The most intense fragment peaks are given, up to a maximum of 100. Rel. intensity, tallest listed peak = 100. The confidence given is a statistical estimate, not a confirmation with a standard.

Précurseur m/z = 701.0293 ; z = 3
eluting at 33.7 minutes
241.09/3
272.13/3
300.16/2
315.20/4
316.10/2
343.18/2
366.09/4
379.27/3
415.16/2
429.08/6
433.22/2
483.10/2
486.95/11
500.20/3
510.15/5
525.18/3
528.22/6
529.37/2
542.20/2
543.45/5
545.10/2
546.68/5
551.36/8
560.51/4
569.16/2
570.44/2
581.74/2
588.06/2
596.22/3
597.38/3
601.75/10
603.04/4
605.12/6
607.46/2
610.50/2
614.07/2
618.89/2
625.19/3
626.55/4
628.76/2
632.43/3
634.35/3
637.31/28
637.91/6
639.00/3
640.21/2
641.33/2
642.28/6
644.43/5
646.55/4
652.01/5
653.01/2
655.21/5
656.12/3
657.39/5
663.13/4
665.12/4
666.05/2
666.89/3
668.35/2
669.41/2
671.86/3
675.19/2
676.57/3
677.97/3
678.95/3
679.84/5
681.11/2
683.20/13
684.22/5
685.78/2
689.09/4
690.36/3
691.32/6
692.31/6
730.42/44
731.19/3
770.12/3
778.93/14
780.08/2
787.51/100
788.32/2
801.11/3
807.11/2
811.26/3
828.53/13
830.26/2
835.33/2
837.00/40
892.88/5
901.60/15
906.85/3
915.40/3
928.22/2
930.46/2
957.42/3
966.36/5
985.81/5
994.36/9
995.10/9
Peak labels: 486.95 = y6^2 | 601.75 = y8^2 | 637.31 = y9^2 | 730.42 = y11^2 | 787.51 = y12^2 | 837.00 = y13^2 | 901.60 = y14^2 | 994.36 = y16^2 | 300.16 = b3 | 429.08 = b4 | 528.22 = b5 | 642.28 = b6 | 828.53 = b8 or y13-NH3^2 | 529.37 = b5 isotope
Hits:
* LGEEVNGEATESQQK[+229.1629]PR (99%)
Formula: C84[13C]4H146N25[15N]O33
Mass error: +0.5 ppm
Bond coverage: 8 of 16
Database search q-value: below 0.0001
Source protein: Exonuclease 3'-5' domain-containing protein 2 (EXD2, Q9NVH0)
Measured neutral mass: 2100.066 Da
Stretches of unproven order: G2-E3, G7-E8, T10-E11, S12-R17

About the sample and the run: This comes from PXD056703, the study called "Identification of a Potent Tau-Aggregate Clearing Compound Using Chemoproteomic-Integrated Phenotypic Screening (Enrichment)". Taxonomy: Homo sapiens. Digest: trypsin. The mass spectrometer used was Orbitrap Fusion Lumos, with CID as the fragmentation method. Expect fragment mass errors of up to 0.5 m/z.